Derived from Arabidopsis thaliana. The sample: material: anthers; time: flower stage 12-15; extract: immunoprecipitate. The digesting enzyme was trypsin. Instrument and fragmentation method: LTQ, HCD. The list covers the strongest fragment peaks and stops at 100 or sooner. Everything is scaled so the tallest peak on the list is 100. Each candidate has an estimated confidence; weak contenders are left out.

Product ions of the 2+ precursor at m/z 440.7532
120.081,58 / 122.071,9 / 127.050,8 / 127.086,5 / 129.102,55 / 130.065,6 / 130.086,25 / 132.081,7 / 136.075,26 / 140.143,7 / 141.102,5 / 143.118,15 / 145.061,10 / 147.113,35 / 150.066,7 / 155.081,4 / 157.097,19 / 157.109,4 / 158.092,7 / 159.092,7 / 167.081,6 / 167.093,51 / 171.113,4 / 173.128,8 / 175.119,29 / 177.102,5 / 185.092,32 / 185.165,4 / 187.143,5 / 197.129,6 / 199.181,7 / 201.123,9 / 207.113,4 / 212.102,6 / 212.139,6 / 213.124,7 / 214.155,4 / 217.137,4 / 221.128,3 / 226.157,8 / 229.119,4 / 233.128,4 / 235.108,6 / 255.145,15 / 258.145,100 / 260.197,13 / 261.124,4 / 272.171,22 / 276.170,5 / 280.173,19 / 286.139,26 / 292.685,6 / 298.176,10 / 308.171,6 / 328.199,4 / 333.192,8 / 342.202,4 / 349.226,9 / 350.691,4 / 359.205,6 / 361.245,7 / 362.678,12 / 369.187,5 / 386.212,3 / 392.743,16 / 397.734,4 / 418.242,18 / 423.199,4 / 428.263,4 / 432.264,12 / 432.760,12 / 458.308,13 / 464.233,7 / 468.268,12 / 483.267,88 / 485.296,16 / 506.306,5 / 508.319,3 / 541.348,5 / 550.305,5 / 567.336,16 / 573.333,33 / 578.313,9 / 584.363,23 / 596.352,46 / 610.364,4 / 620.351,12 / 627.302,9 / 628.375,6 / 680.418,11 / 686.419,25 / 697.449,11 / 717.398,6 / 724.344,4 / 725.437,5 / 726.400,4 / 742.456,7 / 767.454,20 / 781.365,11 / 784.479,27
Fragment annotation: none made
Best match: none found